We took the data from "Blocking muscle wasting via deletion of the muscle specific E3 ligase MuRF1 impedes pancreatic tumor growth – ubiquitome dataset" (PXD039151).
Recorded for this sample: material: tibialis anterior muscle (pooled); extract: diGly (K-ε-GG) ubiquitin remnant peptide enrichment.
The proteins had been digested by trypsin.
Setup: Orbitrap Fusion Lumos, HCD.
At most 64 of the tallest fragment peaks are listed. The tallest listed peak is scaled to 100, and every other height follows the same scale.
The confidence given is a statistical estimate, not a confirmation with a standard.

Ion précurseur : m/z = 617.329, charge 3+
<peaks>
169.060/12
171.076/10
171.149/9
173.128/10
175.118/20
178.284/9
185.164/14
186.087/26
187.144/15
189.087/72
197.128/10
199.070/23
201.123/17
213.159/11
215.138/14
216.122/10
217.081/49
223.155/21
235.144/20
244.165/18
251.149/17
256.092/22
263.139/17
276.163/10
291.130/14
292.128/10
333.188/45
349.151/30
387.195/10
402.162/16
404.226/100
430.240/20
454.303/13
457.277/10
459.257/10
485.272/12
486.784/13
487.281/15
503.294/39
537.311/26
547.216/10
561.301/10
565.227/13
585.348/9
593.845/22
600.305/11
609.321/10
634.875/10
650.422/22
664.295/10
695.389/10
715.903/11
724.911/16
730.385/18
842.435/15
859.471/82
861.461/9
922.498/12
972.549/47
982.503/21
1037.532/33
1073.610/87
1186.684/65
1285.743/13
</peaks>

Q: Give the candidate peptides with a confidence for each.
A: DTGQYVLTLK(gg)NVAGTR, high

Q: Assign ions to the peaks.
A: 175.118 y1 | 276.163 y2 | 333.188 y3 | 404.226 y4 | 503.294 y5 | 859.471 y7 | 430.240 y7 2+ | 972.549 y8 | 486.784 y8 2+ | 1073.610 y9 | 537.311 y9 2+ | 1186.684 y10 | 593.845 y10 2+ | 1285.743 y11 | 724.911 y12 2+ | 217.081 b2 | 402.162 b4 | 565.227 b5 | 664.295 b6 | 387.195 y4-NH3 | 600.305 y6-NH3 | 842.435 y7-NH3 | 634.875 y11-NH3 2+ | 715.903 y12-H2O 2+ | 199.070 b2-H2O | 256.092 b3-H2O | 547.216 b5-H2O | 189.087 a2 | 185.164 int. VL-CO | 186.087 int. GQ | 187.144 int. LT-CO | 197.128 int. LT-H2O | 213.159 int. VL | 215.138 int. LT | 235.144 int. YV-CO | 263.139 int. YV | 292.128 int. QY | 349.151 int. GQY | 457.277 int. TLK(gg) | 487.281 y8 2+ M+1